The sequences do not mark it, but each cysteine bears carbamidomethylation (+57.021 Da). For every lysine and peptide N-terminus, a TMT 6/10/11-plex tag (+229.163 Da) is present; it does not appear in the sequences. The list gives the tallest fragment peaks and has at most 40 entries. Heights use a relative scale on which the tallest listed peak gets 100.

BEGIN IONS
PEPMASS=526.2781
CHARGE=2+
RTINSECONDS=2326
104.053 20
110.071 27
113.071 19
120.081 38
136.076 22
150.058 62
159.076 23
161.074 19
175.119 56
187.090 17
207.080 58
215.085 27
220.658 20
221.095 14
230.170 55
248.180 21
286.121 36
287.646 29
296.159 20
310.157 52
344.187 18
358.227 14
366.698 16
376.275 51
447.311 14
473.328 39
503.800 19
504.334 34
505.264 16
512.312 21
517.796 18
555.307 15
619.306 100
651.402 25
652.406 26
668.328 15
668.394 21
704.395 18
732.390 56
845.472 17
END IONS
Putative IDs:
#1 QM(ox)NLLGM	secure
Mass error: +1.1 ppm; Bond coverage: 6 of 6; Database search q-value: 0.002; Protein match: Arginine--tRNA ligase (argS, A0ABX6NAA8); Position in protein: 167-173; Precursor neutral mass: 1050.542 Da; Residues the ladder does not order: none
Annotation: 150.06 is y1, 207.08 is y2, 358.23 is b1, 505.26 is b2, 619.31 is b3, 732.39 is b4, 845.47 is b5, 555.31 is b3-CH4SO, 668.39 is b4-CH4SO, 704.40 is a4, 104.05 is imm M, 230.17 is whole tag

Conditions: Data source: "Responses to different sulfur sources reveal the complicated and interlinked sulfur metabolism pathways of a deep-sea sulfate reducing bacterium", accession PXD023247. The sample originates from Oceanidesulfovibrio marinus. Recorded for this sample: run type: fraction series; strain: CS1; material: cells. Digestion enzyme: trypsin. Acquired on Q Exactive Plus with HCD.